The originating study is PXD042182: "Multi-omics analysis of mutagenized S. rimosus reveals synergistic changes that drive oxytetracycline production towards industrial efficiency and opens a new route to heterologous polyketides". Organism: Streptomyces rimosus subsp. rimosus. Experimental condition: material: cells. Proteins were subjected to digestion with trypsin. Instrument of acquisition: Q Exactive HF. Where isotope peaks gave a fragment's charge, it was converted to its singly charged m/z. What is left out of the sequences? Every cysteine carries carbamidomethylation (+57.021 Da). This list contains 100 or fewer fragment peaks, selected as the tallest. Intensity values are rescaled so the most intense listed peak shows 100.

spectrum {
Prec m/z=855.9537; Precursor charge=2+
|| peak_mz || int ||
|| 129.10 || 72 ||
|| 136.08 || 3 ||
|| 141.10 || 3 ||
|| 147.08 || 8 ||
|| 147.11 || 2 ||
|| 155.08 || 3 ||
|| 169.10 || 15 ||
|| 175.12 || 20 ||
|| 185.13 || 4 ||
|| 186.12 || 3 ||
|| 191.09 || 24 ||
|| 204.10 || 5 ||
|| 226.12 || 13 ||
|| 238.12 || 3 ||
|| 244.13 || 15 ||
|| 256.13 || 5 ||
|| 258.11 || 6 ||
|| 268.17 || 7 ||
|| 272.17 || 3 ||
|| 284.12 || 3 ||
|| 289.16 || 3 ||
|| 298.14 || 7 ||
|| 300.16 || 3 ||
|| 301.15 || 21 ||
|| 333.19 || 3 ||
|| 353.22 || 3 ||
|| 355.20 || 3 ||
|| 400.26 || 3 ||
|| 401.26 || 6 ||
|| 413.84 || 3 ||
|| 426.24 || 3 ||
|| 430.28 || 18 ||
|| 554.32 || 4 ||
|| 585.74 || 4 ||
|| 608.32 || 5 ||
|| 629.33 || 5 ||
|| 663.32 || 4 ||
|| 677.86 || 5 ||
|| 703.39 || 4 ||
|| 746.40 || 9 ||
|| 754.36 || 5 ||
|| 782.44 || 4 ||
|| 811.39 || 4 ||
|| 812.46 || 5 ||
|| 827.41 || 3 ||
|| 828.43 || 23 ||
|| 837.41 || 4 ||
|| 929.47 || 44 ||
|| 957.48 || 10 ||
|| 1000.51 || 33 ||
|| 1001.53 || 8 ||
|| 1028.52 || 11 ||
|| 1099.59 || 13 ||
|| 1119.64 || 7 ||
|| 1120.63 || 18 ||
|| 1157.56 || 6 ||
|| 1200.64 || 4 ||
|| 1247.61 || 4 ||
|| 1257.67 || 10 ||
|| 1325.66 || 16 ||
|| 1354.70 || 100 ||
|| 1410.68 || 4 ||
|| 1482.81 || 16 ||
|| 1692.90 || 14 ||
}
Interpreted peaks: 175.12 is y1, 238.12 is internal PGT-H2O, 256.13 is internal PGT, 268.17 is internal VAP, 289.16 is y2, 298.14 is internal APE, 355.20 is internal PGTV, 426.24 is internal PGTVA, 629.33 is y12++, 677.86 is y13++, 703.39 is y6, 782.44 is b8, 929.47 is y8, 1000.51 is y9, 1099.59 is y10, 1200.64 is y11, 1257.67 is y12, 1354.70 is y13, 1482.81 is y14
Likeliest peptide: IDKPGTVAPEAITENR
Assignment confidence: 0.99
Molecular formula: C73H123N21O26
Theoretical neutral mass: 1709.8948 Da
Mass error: -1.1 ppm
Intensity explained: 41%
Backbone bonds with an ion: 10 of 15
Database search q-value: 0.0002
Taxon: Streptomyces rimosus
Measured neutral mass: 1709.893 Da